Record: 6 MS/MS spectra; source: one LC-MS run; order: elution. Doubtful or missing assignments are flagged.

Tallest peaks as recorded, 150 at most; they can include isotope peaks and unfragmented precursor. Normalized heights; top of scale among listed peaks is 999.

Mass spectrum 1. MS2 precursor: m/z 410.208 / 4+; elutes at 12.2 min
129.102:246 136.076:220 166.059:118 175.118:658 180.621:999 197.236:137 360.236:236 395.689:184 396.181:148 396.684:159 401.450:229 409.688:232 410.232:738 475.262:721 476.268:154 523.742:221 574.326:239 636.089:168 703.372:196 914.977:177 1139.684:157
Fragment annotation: nothing assigned
Peptide: no peptide assigned
Neutral mass: 1636.803 Da

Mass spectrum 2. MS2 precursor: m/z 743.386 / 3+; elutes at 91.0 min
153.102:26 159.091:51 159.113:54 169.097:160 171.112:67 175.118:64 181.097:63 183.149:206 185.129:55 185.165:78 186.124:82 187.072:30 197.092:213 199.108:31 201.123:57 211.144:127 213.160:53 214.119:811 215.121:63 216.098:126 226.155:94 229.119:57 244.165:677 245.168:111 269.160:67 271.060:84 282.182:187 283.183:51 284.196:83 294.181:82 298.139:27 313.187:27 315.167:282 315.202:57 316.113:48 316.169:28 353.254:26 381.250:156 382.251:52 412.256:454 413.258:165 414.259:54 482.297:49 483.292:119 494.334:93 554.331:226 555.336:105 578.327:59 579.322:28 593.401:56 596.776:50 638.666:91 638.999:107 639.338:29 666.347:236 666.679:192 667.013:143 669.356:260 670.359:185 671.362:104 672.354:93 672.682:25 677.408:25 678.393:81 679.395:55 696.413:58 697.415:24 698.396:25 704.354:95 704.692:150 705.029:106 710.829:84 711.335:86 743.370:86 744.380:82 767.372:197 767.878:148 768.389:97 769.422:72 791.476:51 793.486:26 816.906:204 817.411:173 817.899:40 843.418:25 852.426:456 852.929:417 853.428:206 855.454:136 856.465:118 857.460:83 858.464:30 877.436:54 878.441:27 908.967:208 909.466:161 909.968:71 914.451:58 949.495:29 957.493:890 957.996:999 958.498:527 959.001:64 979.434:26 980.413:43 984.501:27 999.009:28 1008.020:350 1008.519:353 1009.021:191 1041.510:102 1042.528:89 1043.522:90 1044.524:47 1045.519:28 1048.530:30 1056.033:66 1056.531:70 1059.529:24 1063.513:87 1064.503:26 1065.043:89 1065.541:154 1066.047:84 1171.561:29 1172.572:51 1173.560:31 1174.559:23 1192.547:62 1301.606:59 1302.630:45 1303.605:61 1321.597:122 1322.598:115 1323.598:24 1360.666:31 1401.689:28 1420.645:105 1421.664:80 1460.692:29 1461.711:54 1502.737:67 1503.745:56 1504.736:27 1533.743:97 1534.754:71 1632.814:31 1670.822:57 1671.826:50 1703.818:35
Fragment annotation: nothing assigned
Peptide: no confident match
Neutral mass: 2227.136 Da

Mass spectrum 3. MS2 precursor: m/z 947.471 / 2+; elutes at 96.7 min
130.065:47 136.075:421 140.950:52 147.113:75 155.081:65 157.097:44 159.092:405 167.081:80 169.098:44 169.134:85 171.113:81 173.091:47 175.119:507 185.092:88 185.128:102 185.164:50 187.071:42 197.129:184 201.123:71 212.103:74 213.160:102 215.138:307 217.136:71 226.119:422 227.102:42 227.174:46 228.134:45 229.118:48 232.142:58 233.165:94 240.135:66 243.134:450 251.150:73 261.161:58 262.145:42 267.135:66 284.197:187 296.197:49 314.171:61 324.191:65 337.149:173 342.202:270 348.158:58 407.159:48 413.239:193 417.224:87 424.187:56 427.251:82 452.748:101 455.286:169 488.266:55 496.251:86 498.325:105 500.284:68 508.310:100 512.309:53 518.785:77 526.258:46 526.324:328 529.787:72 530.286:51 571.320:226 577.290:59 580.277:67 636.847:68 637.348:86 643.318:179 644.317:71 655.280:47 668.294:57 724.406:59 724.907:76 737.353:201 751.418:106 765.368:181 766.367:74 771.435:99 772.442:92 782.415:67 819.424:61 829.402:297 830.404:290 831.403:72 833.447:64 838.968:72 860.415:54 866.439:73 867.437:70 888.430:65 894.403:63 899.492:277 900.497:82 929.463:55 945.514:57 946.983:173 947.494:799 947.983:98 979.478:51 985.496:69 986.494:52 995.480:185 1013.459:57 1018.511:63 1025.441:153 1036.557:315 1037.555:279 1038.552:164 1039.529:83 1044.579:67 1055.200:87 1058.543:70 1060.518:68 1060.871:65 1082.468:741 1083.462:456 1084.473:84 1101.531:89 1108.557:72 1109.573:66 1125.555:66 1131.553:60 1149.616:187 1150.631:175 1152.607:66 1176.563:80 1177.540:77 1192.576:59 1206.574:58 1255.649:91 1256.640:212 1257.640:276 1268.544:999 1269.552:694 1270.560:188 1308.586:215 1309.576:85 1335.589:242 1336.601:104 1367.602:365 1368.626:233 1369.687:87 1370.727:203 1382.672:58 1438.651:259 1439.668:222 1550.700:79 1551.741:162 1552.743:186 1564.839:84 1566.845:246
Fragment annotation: nothing assigned
Peptide: unknown
Neutral mass: 1892.927 Da
Some peaks fit a peptide that may have been co-isolated: EIVLAVWGMESNFGANR, charge 2, m/z 946.97; its peaks: 175.12: y1 | 243.13: b2 | 342.20: b3 | 455.29: b4 | 526.32: b5 | 765.37: y7 | 894.40: y8 | 1025.44: y9 | 1082.47: y10 | 1268.54: y11 | 1438.65: y13 | 1551.74: y14

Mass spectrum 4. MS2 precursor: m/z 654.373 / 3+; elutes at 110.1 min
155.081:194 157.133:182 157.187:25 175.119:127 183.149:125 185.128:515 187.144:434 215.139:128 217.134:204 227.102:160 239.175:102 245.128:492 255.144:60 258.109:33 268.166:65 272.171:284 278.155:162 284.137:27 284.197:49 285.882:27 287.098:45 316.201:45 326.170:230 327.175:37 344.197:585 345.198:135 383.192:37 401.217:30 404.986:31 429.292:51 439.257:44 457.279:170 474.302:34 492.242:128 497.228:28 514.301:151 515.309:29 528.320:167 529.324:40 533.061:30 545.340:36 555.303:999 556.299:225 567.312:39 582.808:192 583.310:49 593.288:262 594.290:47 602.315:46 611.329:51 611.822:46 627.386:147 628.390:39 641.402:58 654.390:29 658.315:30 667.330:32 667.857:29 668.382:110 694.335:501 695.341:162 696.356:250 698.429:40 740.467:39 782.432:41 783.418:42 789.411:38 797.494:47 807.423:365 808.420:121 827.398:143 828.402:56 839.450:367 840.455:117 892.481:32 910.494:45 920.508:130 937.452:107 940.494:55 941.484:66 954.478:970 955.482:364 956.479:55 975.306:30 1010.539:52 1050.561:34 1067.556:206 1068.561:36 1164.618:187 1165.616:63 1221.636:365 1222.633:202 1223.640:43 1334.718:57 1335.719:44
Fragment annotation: nothing assigned
Peptide: no confident match
Neutral mass: 1960.097 Da
Some peaks fit a peptide that may have been co-isolated: TLPEVIQEMLLTTTSER, charge 3, m/z 654.35; its peaks: 175.12: y1 | 215.14: b2 | 492.24: y4 | 593.29: y5 | 694.34: y6 | 807.42: y7 | 910.49: b8 | 920.51: y8

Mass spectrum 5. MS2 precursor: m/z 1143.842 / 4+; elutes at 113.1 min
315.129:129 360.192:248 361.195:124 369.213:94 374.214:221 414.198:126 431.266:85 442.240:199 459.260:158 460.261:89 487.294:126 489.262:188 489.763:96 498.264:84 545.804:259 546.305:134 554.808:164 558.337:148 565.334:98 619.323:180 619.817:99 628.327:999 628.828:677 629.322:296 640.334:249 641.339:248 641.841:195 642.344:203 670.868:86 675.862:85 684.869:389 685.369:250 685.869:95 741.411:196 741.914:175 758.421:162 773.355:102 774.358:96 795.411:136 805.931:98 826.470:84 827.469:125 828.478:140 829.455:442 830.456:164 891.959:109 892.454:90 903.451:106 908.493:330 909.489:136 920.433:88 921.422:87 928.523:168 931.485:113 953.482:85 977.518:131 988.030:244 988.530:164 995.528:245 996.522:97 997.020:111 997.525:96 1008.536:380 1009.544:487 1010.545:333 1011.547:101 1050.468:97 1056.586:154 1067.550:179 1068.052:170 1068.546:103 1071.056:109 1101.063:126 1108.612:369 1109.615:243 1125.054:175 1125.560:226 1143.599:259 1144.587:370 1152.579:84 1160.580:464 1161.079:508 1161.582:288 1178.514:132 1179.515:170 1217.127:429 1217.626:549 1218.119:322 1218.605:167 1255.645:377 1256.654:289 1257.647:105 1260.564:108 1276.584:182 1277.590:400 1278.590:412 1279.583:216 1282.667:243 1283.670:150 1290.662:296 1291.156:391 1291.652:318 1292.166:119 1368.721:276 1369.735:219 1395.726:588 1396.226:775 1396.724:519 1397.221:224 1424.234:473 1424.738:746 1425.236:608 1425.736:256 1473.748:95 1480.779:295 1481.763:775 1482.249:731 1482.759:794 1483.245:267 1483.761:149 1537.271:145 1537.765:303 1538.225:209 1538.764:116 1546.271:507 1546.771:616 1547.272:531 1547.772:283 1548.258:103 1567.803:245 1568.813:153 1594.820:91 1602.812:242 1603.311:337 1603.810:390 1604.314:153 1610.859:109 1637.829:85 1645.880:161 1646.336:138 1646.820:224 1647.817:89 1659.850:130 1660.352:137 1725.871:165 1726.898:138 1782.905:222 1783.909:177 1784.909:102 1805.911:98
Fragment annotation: nothing assigned
Peptide: no peptide assigned
Neutral mass: 4571.339 Da
Some peaks fit a peptide that may have been co-isolated: NEAVMDLFEQVPIGTPVYVY, charge 2, m/z 1142.56; its peaks: 315.13: b3 | 414.20: b4 | 640.33: y5 | 773.36: b7 | 1008.54: y9 | 1276.58: b11

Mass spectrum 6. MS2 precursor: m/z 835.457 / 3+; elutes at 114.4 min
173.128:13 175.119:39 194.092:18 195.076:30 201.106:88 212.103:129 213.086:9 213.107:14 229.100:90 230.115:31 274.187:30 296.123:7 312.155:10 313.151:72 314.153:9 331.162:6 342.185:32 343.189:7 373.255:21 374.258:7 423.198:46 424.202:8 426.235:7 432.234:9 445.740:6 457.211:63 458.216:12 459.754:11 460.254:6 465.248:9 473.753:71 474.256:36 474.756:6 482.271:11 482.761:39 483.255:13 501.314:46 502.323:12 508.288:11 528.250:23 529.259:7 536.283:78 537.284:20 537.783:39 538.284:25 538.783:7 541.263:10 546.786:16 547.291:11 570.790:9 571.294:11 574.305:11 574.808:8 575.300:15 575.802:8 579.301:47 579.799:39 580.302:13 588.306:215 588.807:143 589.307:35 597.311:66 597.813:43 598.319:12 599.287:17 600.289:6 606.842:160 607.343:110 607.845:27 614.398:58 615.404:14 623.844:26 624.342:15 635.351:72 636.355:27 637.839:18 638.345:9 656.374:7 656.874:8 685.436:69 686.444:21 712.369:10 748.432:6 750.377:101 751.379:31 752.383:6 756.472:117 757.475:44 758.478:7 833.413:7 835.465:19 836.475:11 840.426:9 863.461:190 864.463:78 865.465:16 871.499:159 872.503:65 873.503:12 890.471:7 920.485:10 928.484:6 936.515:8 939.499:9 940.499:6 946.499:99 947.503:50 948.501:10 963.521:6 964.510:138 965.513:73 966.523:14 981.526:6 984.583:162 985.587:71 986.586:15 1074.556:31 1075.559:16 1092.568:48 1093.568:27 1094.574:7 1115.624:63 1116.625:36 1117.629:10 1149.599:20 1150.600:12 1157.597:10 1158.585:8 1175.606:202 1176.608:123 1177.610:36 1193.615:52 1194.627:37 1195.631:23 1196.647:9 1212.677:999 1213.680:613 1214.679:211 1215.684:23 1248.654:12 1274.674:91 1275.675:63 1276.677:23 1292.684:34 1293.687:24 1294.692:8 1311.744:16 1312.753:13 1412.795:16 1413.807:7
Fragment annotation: nothing assigned
Peptide: not identified
Neutral mass: 2503.349 Da

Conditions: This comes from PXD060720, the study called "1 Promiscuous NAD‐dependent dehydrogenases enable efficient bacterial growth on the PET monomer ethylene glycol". The sample analysed here came from Paracoccus denitrificans SD1. The study asks which enzymes let Paracoccus denitrificans grow on the PET monomer ethylene glycol. Label-free whole-cell proteomics compared cells grown on ethylene glycol with cells grown on glyoxylate, and also profiled laboratory-evolved strains grown on ethylene glycol. Cell pellets lysed in detergent with heat and sonication, reduced (TCEP), alkylated (iodoacetamide), SP3 cleanup and tryptic digest, C18 desalting; nanoLC C18 reversed-phase, Orbitrap, data-independent acquisition. The sample was digested using trypsin. Peptides were fragmented with HCD and the spectra were recorded on Orbitrap Exploris 480.